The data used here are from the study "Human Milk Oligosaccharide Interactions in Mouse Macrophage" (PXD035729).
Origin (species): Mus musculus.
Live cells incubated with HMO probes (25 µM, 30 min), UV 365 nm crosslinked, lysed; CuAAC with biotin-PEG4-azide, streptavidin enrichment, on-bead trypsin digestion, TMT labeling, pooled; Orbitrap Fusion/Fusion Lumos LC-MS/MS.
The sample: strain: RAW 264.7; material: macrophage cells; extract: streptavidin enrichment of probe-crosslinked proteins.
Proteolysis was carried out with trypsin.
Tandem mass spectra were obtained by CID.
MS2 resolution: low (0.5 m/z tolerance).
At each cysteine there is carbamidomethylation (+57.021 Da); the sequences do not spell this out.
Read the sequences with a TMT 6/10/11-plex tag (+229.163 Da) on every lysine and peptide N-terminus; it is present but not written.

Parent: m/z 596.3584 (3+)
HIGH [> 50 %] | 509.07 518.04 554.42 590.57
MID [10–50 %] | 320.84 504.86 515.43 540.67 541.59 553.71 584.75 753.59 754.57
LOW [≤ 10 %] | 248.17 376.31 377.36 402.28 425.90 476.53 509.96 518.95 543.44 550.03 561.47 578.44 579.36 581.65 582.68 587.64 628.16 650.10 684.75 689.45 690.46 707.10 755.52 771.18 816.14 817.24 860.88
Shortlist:
- ISLPLPTFSSLNLR	moderate
Annotated peaks: 509.07 (y9-H2O++), 518.04 (y9++), 590.57 (precursor-H2O+++), 753.59 (b5), 754.57 (b5 isotope), 320.84 (b4++), 515.43 (y4), 689.45 (y6), 684.75 (b11-H2O++), 543.44 (b3), 690.46 (y6 isotope), 550.03 (b8++), 476.53 (b7++)